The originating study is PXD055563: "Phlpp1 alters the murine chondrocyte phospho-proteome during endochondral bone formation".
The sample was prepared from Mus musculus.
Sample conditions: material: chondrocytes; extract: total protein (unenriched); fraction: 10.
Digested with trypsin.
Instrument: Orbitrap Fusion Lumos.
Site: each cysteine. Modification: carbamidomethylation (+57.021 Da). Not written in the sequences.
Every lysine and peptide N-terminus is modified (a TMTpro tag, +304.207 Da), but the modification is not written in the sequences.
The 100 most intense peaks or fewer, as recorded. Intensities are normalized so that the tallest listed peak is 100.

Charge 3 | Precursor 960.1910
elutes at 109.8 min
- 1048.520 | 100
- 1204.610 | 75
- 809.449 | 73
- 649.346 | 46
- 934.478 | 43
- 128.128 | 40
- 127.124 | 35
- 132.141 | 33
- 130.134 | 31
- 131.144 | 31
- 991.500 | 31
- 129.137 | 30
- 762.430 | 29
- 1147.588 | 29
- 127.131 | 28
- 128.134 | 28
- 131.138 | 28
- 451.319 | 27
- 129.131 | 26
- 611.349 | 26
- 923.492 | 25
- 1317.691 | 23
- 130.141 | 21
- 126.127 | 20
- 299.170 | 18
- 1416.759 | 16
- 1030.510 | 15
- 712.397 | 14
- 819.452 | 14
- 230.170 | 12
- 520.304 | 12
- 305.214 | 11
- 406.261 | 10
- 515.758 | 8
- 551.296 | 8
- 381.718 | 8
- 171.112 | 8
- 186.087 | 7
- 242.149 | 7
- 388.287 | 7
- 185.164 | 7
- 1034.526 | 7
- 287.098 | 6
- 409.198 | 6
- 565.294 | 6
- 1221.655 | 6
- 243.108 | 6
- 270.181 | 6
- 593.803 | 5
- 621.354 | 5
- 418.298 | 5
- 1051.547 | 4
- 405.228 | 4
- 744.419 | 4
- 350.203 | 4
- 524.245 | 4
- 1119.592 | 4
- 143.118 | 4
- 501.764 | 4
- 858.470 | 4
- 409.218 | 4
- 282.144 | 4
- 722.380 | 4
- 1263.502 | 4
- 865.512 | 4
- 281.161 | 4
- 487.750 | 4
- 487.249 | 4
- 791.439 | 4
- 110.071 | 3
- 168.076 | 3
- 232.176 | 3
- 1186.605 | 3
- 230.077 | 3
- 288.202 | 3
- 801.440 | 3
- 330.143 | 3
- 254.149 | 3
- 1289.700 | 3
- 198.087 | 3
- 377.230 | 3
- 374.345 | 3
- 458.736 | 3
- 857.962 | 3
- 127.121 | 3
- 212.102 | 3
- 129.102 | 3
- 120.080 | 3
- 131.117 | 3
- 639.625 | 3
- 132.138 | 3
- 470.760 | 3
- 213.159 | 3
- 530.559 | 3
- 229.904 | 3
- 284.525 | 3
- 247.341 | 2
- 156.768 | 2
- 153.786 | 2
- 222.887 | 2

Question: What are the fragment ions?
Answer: y1 +K at 451.319, y2 +C at 611.349, y3 +T at 712.397, y4 +P at 809.449, y4^2 at 405.228, y5 +N at 923.492, y6 +Q at 1051.547, y8 +GL at 1221.655, b1 +T at 406.261, b2 +N at 520.304, b3 +E at 649.346, b4 +L at 762.430, b5 +G at 819.452, b6 +D at 934.478, b7 +G at 991.500, b8 +G at 1048.520, b9 +V at 1147.588, b10 +G at 1204.610, b11 +L at 1317.691, b12 +V at 1416.759, y4-H2O at 791.439, y6-NH3 at 1034.526, b4-H2O at 744.419, b5-H2O at 801.440, b8-H2O at 1030.510, b10-H2O at 1186.605, a3 at 621.354, a9 at 1119.592, a11 at 1289.700, LG-CO internal at 143.118, LG internal at 171.112, LV-CO internal at 185.164, QG internal at 186.087, NP internal at 212.102, LV internal at 213.159, GDG internal at 230.077, LQ internal at 242.149, QN internal at 243.108, VGL internal at 270.181, GDGG internal at 287.098, LQG internal at 299.170, cleaved tag at 305.214, reporter at 126.127, reporter at 127.121, reporter at 127.124, reporter at 127.131, reporter at 128.128, reporter at 128.134, reporter at 129.131, reporter at 129.137, reporter at 130.134, reporter at 130.141, reporter at 131.138, reporter at 131.144, reporter at 132.138, reporter at 132.141

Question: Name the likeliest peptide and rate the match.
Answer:
* TNELGDGGVGLVLQGLQNPTCK (confident)

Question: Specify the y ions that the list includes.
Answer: y1, y2, y3, y4, y5, y6 and y8.

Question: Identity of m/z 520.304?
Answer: For m/z 520.304, the assignment is b2: the first 2 residues (TN), charge 1+.